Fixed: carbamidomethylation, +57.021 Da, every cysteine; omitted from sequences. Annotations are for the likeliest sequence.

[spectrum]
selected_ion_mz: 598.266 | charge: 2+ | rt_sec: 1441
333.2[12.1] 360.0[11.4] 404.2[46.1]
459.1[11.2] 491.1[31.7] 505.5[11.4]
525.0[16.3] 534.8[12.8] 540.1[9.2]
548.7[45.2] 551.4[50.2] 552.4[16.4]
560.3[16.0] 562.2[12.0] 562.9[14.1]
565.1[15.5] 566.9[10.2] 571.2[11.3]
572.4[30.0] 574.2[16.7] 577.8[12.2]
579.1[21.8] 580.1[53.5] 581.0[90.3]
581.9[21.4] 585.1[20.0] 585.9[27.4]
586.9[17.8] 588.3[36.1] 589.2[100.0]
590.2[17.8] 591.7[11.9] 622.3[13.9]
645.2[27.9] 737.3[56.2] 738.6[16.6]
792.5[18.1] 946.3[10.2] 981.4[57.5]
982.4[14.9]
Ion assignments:
mz,ion
333.2,y3 +TGR
404.2,y4 +A
551.4,y5 +F
622.3,y6 +A
737.3,y7 +D
981.4,y9 +N(+0.98)E
491.1,y9^2+
548.7,y10^2+ +D
459.1,b4
574.2,b5 +D
645.2,b6 +A
792.5,b7 +F
946.3,b9-H2O
589.2,prec-H2O^2+
552.4,y5 iso1
982.4,y9 iso1
Hits:
  VDN(+0.98)EDAFATGR, confident, 98%
Theoretical neutral mass: 1194.5153 Da; Share of listed intensity explained: 51%; Bond coverage: 7 of 10; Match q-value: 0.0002; Neutral mass: 1194.517 Da; Residues whose order the peaks leave open: N3-E4, T9-R11

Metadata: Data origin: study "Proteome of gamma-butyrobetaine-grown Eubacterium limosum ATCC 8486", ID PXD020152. Sample origin: Eubacterium limosum. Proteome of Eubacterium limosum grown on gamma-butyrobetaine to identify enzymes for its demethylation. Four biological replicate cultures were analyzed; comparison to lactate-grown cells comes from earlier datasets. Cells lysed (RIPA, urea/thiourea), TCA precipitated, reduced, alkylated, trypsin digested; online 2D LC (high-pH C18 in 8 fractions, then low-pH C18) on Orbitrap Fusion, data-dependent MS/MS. Recorded for this sample: strain: ATCC 8486; genome: CP019962.1; material: cells; treatment: gamma-butyrobetaine as growth substrate; dose: 50 mM; medium: defined anaerobic low salt medium. Proteolysis: trypsin. What were the spectra measured on? Orbitrap Fusion. The fragment scans are low resolution (about ±0.5 m/z).